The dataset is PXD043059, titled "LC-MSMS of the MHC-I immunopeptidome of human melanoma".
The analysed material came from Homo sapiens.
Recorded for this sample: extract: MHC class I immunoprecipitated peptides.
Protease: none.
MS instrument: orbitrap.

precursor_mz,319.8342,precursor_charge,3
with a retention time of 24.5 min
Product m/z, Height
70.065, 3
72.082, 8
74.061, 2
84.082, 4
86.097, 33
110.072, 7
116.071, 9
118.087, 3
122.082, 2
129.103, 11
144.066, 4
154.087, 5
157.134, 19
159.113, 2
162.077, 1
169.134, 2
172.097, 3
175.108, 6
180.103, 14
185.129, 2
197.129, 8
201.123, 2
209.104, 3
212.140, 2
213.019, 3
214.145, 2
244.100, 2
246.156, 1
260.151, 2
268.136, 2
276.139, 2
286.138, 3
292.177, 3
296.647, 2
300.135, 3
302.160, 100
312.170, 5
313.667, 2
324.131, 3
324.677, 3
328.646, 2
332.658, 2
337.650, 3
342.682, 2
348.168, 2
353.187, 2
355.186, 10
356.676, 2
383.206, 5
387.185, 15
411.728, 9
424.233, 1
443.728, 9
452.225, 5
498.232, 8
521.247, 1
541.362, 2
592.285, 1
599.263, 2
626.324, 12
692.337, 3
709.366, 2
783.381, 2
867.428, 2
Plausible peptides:
1. ALM[+15.9949]KDAHGV (firm)
PTMs: oxidation on M3
Formula: C40H68N12O13S
Cleavages seen: 8 of 8
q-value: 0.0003
From protein: Intraflagellar transport protein 22 homolog (IFT22, Q9H7X7)
Position in protein: 76-84
Taxon: Homo sapiens
Precursor neutral mass: 956.481 Da
Marked peaks: imm V at 72.082; imm K-NH3 at 84.082; imm L/I at 86.097; imm H at 110.072; y1 at 118.087; a2 at 157.134; y2 at 175.108; b2 at 185.129; y3 at 312.170; y6++ at 313.667; int. DAH at 324.131; y7-CH4SO++ at 355.186; y4 at 383.206; y7++ at 387.185; y8-CH4SO++ at 411.728; y8++ at 443.728; int. KDAH at 452.225; y5 at 498.232; y6 at 626.324; y7-CH4SO at 709.366; b7 at 783.381